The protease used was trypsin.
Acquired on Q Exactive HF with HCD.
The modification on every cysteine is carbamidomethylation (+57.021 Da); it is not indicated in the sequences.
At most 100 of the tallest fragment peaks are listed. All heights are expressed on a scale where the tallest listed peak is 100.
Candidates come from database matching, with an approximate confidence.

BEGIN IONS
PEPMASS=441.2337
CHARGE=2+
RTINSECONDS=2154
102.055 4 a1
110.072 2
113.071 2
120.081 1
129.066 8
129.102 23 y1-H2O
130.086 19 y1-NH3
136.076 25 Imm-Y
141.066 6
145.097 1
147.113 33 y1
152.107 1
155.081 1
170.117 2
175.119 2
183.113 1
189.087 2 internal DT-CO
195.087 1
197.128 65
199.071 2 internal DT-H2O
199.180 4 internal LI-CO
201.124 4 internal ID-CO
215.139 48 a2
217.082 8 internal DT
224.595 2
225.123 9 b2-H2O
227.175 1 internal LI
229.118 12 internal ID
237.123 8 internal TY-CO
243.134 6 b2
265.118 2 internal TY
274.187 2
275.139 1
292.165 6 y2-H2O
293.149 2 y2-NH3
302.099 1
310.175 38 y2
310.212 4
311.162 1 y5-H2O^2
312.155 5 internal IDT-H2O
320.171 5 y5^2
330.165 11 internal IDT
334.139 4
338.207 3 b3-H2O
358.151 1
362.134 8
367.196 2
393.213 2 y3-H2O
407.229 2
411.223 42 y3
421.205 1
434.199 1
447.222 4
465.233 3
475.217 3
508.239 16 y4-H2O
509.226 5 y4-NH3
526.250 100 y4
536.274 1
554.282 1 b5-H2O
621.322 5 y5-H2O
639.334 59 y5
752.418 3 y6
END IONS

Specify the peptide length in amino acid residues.
A total of 7 residues.

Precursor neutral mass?
The neutral mass is 880.453 Da, from (m/z − 1.00728) × 2.

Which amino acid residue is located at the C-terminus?
Lysine (K).

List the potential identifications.
* ELIDTYK: 0.99

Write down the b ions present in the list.
b2.

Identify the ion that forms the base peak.
m/z 526.250 represents y4, namely the last 4 residues (DTYK), charge 1+.

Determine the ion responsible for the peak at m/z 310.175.
m/z 310.175: y2, the last 2 residues (YK), charge 1+.

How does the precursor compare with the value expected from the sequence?
Calc. m/z 441.2344, error -1.5 ppm.